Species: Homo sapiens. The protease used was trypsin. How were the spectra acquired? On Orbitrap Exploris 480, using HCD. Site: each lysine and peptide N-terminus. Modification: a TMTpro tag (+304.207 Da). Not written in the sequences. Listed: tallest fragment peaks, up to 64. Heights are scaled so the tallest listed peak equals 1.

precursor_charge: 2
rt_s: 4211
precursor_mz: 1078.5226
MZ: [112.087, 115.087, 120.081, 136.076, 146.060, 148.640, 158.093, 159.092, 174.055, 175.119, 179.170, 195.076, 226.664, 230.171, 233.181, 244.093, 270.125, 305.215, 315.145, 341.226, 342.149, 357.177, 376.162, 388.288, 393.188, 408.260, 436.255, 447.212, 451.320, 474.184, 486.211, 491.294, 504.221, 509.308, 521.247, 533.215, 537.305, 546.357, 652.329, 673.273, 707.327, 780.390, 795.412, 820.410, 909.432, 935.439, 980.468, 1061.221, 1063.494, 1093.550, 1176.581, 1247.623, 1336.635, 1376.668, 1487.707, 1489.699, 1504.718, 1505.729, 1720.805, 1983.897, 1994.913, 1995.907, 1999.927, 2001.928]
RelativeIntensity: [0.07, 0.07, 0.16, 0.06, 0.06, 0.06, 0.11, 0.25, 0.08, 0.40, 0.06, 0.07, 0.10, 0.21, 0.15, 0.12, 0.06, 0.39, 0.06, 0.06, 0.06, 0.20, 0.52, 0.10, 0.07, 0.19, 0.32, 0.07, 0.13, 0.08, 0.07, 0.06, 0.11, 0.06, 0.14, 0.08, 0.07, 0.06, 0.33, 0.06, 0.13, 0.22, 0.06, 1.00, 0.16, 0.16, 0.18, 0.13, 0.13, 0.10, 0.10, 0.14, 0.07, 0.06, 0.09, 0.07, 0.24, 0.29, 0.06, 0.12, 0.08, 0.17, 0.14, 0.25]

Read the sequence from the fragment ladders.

Precursor at m/z 1078.5226 and 2+, hence neutral mass 2155.031 Da.

Beginning at water plus a proton (19.018), read the y ions from the C-terminus:
y1 175.119: +156.101 = R
y? 393.188: +218.069 = a gap consistent with A + M(+15.99), or M + S
y? 521.247: +128.059 = Q
y? 707.327: +186.080 = W
y? 820.410: +113.083 = L/I
y? 935.439: +115.029 = D
y? 1063.494: +128.055 = Q
y? 1176.581: +113.087 = L/I
y? 1247.623: +71.042 = A
y? 1376.668: +129.045 = E
y? 1504.718: +128.050 = Q
y? 1720.805: +216.087 = a gap consistent with C + L/I, or D + T, or E + S
From the end of the y ladder to the whole peptide (MH+): 435.23 = M with the terminal +304.21

From a start of one proton (1.007), the b ions read from the N-terminal end:
b1 436.255: +435.248 = M with the terminal +304.21
b2 537.305: +101.050 = T
b3 652.329: +115.024 = D
b4 780.390: +128.061 = Q
b5 909.432: +129.042 = E
b6 980.468: +71.036 = A
b7 1093.550: +113.082 = L/I
b9 1336.635: +243.085 = a gap consistent with D + Q, or E + N, or G + W

So far the sequence reads MTDQEALQDLWQ[218.069]R, with masses in place of the unread parts. I and L are not distinguished.

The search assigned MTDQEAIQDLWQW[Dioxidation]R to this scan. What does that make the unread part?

The gap of 218.069 is W[Dioxidation], calculated 218.069.
The peptide's calculated mass is 2155.033 Da.

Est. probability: 0.90
Annotation:
820.410	y_5
376.162	y_2-NH3
175.119	y_1
305.215	cleaved tag
652.329	b_3
436.255	b_1
1505.729	y_11 13C
159.092	Imm-W
1504.718	y_11
780.390	b_4
357.177	internal IQD
408.260	a_1
980.468	b_6
909.432	b_5
935.439	y_6
1247.623	y_9
521.247	y_3
707.327	y_4
1063.494	y_7
244.093	internal DQ
158.093	y_1-NH3
504.221	y_3-NH3
1176.581	y_8
1093.550	b_7
533.215	internal WQW[Dioxidation]
474.184	internal TDQE
1336.635	b_9
537.305	b_2
112.087	Imm-R-NH3
393.188	y_2
315.145	internal WQ
1376.668	y_10
509.308	a_2
1720.805	y_13